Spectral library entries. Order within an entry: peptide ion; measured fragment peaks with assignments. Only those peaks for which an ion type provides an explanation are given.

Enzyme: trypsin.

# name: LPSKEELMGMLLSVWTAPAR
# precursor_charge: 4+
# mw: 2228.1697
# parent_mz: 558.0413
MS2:
86.094 <16%> <Imm-L/I>; 320.109 <3%> <int. MGM>; 343.212 <16%> <y3>; 515.290 <100%> <y5>; 656.360 <4%> <a6>
666.338 <8%> <b6-H2O>; 683.373 <4%> <y6-H2O>; 684.347 <20%> <b6>; 701.371 <6%> <y6>; 782.415 <4%> <y7-H2O>
797.441 <12%> <b7>; 869.447 <4%> <y8-H2O>; 887.458 <13%> <y8>; 928.490 <5%> <b8>; 985.493 <4%> <b9>
1116.552 <20%> <b10>; 1229.648 <17%> <b11>; 1411.706 <4%> <b13-H2O>; 1412.740 <7%> <b13-NH3>
Confidence: 99%